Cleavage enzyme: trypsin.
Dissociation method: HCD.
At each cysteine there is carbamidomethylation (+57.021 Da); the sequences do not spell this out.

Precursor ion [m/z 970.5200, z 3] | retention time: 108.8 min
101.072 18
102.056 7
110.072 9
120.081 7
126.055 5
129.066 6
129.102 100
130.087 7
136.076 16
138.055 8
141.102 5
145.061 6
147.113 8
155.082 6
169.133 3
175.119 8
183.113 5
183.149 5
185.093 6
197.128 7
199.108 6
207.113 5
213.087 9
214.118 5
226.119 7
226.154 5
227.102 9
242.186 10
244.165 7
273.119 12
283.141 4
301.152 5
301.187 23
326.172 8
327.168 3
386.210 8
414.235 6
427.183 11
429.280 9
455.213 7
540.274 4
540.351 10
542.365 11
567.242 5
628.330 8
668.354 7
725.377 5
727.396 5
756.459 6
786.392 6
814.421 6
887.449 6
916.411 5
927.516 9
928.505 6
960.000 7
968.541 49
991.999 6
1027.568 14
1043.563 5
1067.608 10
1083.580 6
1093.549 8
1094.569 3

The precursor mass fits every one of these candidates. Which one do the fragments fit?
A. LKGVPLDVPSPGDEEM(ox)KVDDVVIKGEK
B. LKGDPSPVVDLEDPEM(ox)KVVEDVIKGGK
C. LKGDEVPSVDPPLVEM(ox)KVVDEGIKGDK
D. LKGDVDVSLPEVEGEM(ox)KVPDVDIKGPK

D
The counts of b and y ions that match are 2 for A, 3 for B, 3 for C and 15 for D.

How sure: 0.90
Marked peaks: {"imm. E": 102.056, "y1-H2O": 129.102, "y1-NH3": 130.087, "b3-H2O²⁺": 141.102, "y1": 147.113, "b4-NH3²⁺": 199.108, "y2-H2O": 226.154, "b2": 242.186, "y2": 244.165, "int KGD": 301.152, "y3": 301.187, "int PEV": 326.172, "b4": 414.235, "int PDVD": 427.183, "y4": 429.280, "int PEVE": 455.213, "y5": 542.365, "b6": 628.330, "b7": 727.396, "y7": 756.459, "b8": 814.421, "b9": 927.516, "y9": 968.541, "y18²⁺": 991.999, "y10": 1067.608}